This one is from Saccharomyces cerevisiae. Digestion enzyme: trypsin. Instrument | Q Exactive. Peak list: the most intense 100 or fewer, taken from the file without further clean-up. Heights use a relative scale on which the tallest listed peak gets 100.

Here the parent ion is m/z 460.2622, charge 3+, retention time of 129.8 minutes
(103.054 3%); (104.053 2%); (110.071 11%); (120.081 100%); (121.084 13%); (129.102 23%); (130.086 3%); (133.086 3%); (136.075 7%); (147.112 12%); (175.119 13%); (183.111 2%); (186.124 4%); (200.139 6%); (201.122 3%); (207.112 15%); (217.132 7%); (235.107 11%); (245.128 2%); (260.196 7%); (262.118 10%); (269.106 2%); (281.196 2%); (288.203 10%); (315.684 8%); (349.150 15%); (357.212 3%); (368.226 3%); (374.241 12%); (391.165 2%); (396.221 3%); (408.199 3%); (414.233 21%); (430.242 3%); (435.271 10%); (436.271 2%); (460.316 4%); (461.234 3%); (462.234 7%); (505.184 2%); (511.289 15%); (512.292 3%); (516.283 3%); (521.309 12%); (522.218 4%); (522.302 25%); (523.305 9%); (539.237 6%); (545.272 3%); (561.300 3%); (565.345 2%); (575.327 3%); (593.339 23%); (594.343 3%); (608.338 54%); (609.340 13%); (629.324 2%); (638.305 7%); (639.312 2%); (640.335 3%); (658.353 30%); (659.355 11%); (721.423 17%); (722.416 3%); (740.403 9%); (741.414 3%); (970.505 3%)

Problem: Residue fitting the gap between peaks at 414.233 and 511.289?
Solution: The gap equals 97.056 and corresponds to proline (P), which has a residue mass of 97.053.

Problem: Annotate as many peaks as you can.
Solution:
* 147.112 = y1 +K
* 260.196 = y2 +L
* 374.241 = y3 +N
* 521.309 = y4 +F
* 608.338 = y5 +S
* 721.423 = y6 +I
* 186.124 = b2 +GK
* 414.233 = b4 +ID
* 511.289 = b5 +P
* 658.353 = b6 +F
* 129.102 = y1-H2O
* 130.086 = y1-NH3
* 357.212 = y3-NH3
* 281.196 = b3-H2O
* 396.221 = b4-H2O
* 640.335 = b6-H2O
* 183.111 = int(IS-H2O)
* 201.122 = int(IS)
* 207.112 = int(SF-CO)
* 217.132 = int(PF-CO)
* 235.107 = int(SF)
* 245.128 = int(PF)
* 262.118 = int(FN)
* 349.150 = int(SFN)
* 462.234 = int(ISFN)
* 120.081 = immonium F
* 121.084 = immonium F M+1
* 512.292 = b5 M+1
* 609.340 = y5 M+1
* 659.355 = b6 M+1

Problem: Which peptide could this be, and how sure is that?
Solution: GKIDPFISFNLK
Certainty: almost certain

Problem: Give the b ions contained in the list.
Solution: b2, b4, b5 and b6.